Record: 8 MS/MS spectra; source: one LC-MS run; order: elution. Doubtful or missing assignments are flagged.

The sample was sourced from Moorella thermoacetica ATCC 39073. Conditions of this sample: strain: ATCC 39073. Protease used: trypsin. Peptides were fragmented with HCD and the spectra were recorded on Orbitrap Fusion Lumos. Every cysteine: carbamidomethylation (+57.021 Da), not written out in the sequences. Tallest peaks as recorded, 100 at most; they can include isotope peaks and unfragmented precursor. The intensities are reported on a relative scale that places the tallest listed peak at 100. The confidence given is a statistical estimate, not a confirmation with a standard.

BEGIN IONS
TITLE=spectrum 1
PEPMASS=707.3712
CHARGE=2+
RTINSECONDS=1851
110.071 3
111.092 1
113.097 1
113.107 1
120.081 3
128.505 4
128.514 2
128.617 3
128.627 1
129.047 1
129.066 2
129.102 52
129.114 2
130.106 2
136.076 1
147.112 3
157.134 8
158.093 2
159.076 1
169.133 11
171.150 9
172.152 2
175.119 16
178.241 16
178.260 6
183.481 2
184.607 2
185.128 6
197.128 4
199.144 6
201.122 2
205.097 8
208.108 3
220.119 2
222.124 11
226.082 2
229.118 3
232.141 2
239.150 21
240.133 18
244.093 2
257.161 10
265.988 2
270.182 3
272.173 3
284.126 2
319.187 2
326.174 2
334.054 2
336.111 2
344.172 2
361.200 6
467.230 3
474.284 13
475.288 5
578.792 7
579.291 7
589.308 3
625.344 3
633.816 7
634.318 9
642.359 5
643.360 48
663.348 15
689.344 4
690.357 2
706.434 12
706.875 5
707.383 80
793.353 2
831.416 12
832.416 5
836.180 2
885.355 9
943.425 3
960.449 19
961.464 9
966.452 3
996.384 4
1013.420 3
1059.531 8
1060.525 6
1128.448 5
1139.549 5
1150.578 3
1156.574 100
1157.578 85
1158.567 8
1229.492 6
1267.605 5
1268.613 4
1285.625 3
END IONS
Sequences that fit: {"KQPVENQDLWR picked at isotope +1": "near certain"}
Elemental formula: C62H97N19O19
Monoisotopic mass: 1411.7208 Da
Peak assignments:
1156.574 → y9
1157.578 → y9 isotope
239.150 → b2-H2O
960.449 → y7
240.133 → b2-NH3
175.119 → y1
474.284 → y3
831.416 → y6
169.133 → internal PV-CO
257.161 → b2
634.318 → y10-H2O(2+) isotope
1059.531 → y8
579.291 → y9(2+) isotope
633.816 → y10-H2O(2+)
578.792 → y9(2+)
1060.525 → y8 isotope
361.200 → y2
475.288 → y3 isotope
1139.549 → y9-NH3
1267.605 → y10-NH3
832.416 → y6 isotope
197.128 → internal PV
1268.613 → y10-NH3 isotope
943.425 → y7-NH3
589.308 → y4
229.118 → internal VE
326.174 → internal PVE
344.172 → y2-NH3
201.122 → internal VE-CO
158.093 → y1-NH3
244.093 → internal EN
226.082 → internal EN-H2O
129.114 → R immonium

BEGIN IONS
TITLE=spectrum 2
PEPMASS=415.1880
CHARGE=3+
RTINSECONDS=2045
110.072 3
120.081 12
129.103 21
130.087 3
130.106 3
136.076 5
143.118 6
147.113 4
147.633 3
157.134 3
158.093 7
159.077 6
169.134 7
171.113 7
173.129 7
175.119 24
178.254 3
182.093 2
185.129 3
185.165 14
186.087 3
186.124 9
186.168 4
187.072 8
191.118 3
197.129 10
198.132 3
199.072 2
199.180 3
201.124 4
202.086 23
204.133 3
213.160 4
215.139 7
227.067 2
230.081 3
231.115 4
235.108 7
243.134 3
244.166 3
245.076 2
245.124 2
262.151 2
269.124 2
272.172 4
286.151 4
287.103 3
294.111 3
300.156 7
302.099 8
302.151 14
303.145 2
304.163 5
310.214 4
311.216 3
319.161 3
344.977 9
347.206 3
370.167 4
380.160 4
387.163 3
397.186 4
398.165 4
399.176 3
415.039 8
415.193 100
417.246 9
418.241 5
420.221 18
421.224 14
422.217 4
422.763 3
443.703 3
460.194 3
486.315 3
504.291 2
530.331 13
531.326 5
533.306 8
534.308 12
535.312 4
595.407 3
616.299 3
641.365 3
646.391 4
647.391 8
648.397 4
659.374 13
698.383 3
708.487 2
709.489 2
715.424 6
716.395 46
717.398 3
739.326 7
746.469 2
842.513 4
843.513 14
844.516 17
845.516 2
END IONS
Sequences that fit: {"IEDFGGHQGHF": "very likely"}
Elemental formula: C56H74N16O17
Monoisotopic mass: 1242.5418 Da
Peak assignments:
120.081 → F immonium
739.326 → y7
215.139 → a2
370.167 → y7(2+)
443.703 → y8(2+)
243.134 → b2
110.072 → H immonium
303.145 → y2

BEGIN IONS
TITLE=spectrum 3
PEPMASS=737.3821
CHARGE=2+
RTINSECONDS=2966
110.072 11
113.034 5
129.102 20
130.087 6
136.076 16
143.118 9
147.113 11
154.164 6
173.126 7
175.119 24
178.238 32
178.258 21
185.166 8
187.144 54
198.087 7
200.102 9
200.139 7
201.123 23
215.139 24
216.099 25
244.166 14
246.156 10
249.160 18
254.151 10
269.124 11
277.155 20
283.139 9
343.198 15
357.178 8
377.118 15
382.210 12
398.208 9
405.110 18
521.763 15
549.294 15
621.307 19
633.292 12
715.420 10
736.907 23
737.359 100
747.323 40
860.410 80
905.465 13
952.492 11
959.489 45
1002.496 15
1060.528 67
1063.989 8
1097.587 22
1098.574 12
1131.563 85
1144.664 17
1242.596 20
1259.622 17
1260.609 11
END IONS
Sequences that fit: {"TLQATVLNEEEAR": "near certain"}
Elemental formula: C61H104N18O24
Monoisotopic mass: 1472.7471 Da
Peak assignments:
1131.563 → y10
860.410 → y7
1060.528 → y9
187.144 → a2
747.323 → y6
215.139 → b2
175.119 → y1
201.123 → internal TV
1242.596 → y11-NH3
621.307 → y11-H2O(2+)
1259.622 → y11
343.198 → b3
521.763 → y9-H2O(2+)
246.156 → y2
200.102 → internal QA
357.178 → internal LNE

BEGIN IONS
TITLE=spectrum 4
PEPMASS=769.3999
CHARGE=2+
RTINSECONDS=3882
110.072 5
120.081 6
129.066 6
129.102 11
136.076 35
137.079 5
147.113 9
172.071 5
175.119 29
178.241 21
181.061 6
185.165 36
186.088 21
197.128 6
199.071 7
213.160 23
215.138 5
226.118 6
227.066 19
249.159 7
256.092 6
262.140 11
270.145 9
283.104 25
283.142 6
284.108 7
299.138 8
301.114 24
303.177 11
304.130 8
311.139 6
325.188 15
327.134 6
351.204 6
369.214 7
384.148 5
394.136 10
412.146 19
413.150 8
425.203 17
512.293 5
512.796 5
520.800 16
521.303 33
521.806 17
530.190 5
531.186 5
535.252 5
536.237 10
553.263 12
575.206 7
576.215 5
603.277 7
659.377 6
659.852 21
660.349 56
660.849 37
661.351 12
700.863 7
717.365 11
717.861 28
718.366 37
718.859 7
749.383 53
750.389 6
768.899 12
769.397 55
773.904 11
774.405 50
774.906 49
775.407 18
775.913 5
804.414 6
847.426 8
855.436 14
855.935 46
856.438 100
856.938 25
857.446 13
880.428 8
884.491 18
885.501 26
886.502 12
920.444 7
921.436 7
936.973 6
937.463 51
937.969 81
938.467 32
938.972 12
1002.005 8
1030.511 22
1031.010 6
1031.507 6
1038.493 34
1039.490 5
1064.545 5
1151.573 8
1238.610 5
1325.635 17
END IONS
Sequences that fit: {"LVSSLTGMPVQYN[Deamidated]K": "near certain"}
Elemental formula: C68H112N16O22S
Monoisotopic mass: 1536.7858 Da
Peak assignments:
769.397 → precursor(2+)
749.383 → y6
185.165 → a2
136.076 → Y immonium
1038.493 → y9
213.160 → b2
1325.635 → y12
425.203 → y3
325.188 → internal PVQ
553.263 → y4
129.102 → y1-H2O
262.140 → y2
536.237 → y4-NH3
147.113 → y1
880.428 → y7
1151.573 → y10
369.214 → b4-H2O
603.277 → internal PVQYN[Deamidated]
750.389 → y6 isotope
137.079 → Y immonium isotope
1039.490 → y9 isotope
535.252 → y4-H2O
1238.610 → y11

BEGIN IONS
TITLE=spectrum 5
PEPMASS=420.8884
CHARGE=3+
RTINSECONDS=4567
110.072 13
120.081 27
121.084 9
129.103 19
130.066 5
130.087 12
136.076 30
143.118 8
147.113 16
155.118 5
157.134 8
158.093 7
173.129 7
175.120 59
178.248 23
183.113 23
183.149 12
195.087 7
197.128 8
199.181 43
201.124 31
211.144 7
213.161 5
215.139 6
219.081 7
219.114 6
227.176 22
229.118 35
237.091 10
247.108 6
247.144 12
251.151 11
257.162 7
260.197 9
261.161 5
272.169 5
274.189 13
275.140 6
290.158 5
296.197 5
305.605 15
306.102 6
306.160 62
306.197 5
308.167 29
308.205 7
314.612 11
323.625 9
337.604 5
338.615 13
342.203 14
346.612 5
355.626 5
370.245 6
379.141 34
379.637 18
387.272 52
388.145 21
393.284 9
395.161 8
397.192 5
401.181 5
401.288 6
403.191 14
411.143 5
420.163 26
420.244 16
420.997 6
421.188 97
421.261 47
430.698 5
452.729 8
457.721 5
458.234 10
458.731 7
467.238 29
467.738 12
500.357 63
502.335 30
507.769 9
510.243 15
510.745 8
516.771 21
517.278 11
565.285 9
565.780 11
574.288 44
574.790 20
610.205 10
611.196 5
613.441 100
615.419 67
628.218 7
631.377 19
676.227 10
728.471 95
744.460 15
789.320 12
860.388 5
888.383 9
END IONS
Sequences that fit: {"IDVPNPDLVLK, carrying a calcium ion in place of two protons (+37.947 Da) at an undetermined site": "very likely"}
Peak assignments:
574.288 → y10(2+)
229.118 → b2
201.124 → a2
467.238 → y8(2+)
516.771 → y9(2+)
574.790 → y10(2+) isotope
129.103 → y1-H2O
147.113 → y1
130.087 → y1-NH3
467.738 → y8(2+) isotope
789.320 → b7
565.780 → y10-NH3(2+)
458.234 → y8-H2O(2+)
565.285 → y10-H2O(2+)
507.769 → y9-H2O(2+)
260.197 → y2
458.731 → y8-H2O(2+) isotope

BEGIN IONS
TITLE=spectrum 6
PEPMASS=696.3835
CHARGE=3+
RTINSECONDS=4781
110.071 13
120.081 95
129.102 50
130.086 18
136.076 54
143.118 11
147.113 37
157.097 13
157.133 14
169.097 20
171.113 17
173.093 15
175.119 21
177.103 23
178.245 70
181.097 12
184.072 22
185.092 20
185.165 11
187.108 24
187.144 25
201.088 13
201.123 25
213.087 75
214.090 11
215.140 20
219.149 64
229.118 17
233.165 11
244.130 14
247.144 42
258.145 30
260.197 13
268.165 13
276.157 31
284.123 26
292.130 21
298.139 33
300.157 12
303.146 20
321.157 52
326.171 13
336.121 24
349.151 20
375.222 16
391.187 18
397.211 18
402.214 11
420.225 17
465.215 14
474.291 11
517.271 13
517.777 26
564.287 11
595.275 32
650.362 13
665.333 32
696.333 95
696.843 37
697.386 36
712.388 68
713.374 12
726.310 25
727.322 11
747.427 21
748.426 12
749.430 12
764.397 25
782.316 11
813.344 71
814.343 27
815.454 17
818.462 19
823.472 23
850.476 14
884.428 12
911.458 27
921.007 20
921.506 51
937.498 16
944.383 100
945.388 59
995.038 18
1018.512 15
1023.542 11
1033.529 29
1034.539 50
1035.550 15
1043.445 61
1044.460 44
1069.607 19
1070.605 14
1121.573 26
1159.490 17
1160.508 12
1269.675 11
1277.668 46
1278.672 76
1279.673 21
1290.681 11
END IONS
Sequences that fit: {"VFVIRPDLEAEATTAVVEK": "near certain"}
Elemental formula: C94H155N23O30
Monoisotopic mass: 2086.1310 Da
Peak assignments:
120.081 → F immonium
712.388 → b13-H2O(2+)
219.149 → a2
129.102 → y1-H2O
247.144 → b2
147.113 → y1
276.157 → y2
258.145 → y2-H2O
747.427 → y7
921.007 → y17(2+)
1069.607 → b9
818.462 → y8
130.086 → y1-NH3
375.222 → y3
1070.605 → b9 isotope
326.171 → internal PDL
748.426 → y7 isotope
1269.675 → b11
474.291 → y4

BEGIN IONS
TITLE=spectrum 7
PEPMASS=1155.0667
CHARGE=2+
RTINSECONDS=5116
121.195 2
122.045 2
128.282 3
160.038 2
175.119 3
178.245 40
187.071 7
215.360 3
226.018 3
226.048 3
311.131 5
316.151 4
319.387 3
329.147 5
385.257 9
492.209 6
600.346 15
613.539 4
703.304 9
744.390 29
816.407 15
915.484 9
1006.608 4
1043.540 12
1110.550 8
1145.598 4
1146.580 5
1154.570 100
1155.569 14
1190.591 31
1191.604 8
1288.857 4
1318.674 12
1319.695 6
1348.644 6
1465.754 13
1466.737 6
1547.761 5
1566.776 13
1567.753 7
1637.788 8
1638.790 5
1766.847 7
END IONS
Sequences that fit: {"GLGEGQEATFQFQVTDSGAPLR picked at isotope +1": "very likely"}
Elemental formula: C100H154N28O35
Monoisotopic mass: 2307.1131 Da
Peak assignments:
1190.591 → y11
600.346 → y6
816.407 → y8
1566.776 → y14
1465.754 → y13
1043.540 → y10
1318.674 → y12
915.484 → y9
385.257 → y3
1191.604 → y11 isotope
1766.847 → y16
329.147 → internal QEA
311.131 → internal QEA-H2O
316.151 → internal VTD
175.119 → y1

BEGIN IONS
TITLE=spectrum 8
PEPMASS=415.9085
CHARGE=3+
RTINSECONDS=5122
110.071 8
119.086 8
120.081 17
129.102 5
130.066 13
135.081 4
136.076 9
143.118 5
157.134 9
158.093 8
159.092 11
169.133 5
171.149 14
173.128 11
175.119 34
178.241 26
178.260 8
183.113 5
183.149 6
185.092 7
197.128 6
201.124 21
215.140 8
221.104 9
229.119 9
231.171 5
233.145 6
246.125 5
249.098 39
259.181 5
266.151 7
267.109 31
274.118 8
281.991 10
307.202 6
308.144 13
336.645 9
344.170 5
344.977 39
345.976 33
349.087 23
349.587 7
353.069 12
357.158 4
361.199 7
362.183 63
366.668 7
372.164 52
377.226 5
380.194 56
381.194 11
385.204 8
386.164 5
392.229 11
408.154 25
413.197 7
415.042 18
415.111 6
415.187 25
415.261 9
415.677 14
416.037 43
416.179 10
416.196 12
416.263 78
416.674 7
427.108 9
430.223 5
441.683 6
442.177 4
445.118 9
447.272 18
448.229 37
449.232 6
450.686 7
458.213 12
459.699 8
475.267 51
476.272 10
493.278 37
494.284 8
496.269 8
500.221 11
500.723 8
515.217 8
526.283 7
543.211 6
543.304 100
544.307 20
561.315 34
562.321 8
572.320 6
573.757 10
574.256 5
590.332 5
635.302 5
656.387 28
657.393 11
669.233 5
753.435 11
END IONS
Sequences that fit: unknown